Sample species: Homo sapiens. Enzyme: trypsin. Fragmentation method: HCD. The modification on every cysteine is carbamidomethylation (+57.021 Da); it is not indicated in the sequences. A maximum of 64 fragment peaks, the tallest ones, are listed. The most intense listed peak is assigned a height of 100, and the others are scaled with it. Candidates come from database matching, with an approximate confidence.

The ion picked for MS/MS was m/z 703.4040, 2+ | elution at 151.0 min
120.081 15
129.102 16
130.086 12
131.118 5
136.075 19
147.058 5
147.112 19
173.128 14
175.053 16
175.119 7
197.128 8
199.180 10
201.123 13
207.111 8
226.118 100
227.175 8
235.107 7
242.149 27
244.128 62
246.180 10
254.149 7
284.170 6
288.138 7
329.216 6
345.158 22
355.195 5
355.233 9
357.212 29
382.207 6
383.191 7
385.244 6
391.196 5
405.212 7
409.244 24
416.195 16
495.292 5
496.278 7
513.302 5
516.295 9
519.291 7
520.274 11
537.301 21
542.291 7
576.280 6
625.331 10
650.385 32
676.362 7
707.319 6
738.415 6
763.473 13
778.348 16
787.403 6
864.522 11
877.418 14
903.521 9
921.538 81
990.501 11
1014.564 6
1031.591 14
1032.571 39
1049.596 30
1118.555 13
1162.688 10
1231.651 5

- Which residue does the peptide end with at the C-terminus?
  K, lysine.

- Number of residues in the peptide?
  Residues: 12.

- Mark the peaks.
  147.11 = y(1) +K | 246.18 = y(2) +V | 409.24 = y(3) +Y | 537.30 = y(4) +Q | 650.39 = y(5) +L | 763.47 = y(6) +I | 864.52 = y(7) +T | 921.54 = y(8) +G | 1049.60 = y(9) +Q | 1162.69 = y(10) +L | 244.13 = b(2) +(+43.01)-SL | 357.21 = b(3) +L | 542.29 = b(5) +QG | 129.10 = y(1)-H2O | 130.09 = y(1)-NH3 | 519.29 = y(4)-H2O | 520.27 = y(4)-NH3 | 903.52 = y(8)-H2O | 1031.59 = y(9)-H2O | 1032.57 = y(9)-NH3 | 516.30 = y(9)-H2O^2 | 226.12 = b(2)-H2O | 625.33 = b(6)-H2O | 738.42 = b(7)-H2O | 329.22 = a(3) | 199.18 = int(LL-CO) | 227.18 = int(LL) | 242.15 = int(LQ) | 355.23 = int(LLQ) | 385.24 = int(GTIL) | 391.20 = int(QYV) | 405.21 = int(LQY) | 136.08 = immonium Y

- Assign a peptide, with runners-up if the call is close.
  (+43.01)-SLLQGTILQYVK
Confidence: 0.99

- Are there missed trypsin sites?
  None were missed.

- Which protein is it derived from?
  Cytoplasmic FMR1-interacting protein 1 (CYFIP1, Q7L576), residues 939 to 950; number of other genes with the same peptide: 1.